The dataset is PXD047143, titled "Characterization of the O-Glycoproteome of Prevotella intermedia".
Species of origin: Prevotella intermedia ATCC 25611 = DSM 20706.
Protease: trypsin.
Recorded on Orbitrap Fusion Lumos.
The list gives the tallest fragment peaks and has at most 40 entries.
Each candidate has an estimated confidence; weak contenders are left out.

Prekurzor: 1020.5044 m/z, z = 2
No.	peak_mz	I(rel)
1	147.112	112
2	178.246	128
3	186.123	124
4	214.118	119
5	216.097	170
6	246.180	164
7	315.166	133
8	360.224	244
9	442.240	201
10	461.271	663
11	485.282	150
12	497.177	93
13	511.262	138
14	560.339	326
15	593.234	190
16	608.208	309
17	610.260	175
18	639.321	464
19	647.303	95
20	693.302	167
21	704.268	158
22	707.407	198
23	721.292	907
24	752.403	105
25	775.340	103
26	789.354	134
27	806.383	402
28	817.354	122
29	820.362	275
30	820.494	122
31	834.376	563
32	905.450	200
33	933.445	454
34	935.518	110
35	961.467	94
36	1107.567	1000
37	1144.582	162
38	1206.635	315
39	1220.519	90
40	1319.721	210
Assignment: IGDRC[Trioxidation]QLVGDDLFVTNVK (90%)
Precursor mass error: -2.5 ppm
Matched intensity: 75%
Backbone bonds with an ion: 13 of 17
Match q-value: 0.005
Source protein: Enolase (eno, A0A2A6EF08)
Position in protein: 315-332
Stretches of unproven order: I1-R4, G9-D10
Fragment assignments:
* 147.112 = y1
* 246.180 = y2
* 360.224 = y3
* 461.271 = y4
* 560.339 = y5
* 707.407 = y6
* 820.494 = y7
* 935.518 = y8
* 1107.567 = y10
* 1206.635 = y11
* 1319.721 = y12
* 442.240 = b4
* 593.234 = b5
* 721.292 = b6
* 834.376 = b7
* 933.445 = b8
* 1220.519 = b11
* 704.268 = b6-NH3
* 817.354 = b7-NH3
* 693.302 = a6
* 806.383 = a7
* 905.450 = a8
* 186.123 = NV-CO internal
* 214.118 = NV internal
* 216.097 = TN internal
* 315.166 = VTN internal